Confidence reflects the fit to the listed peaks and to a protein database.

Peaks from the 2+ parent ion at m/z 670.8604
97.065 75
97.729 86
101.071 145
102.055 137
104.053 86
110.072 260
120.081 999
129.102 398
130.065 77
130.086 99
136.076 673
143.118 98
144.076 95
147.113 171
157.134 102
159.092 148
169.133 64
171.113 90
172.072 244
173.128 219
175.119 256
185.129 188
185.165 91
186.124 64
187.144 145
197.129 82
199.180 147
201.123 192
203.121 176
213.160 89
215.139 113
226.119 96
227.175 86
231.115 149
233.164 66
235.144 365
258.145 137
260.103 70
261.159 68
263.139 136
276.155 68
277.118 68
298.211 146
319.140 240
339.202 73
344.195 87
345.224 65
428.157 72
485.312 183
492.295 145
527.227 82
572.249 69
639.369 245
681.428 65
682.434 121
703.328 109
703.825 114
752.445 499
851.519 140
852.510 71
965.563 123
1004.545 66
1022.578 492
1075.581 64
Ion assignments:
y1 175.119
y3 345.224
y4 492.295
y6 752.445
y7 851.519
y8 965.563
y9 1022.578
b2 172.072
b3 319.140
b6-NH3 572.249
a2 144.076
imm. F 120.081
Ranked matches:
1) NGFGNVLFFGLR - 99%
Theoretical neutral mass: 1339.7037 Da
Matched intensity: 32%
Backbone bonds with an ion: 8 of 11
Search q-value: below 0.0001
Protein: Mitochondrial nicotinamide adenine dinucleotide transporter SLC25A51 (Slc25a51, Q5HZI9)
Residues: 184-195
Organism: Mus musculus
Order not shown by the fragments: N1-G2, L7-F8, G10-L11

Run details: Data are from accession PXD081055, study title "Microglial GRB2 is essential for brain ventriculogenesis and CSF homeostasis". Species of origin: Mus musculus. Sample details: material: whole brain; genotype: wild type (Grb2 fl/fl control). Proteolysis was carried out with trypsin. Fragmentation: HCD; instrument: Q Exactive Plus.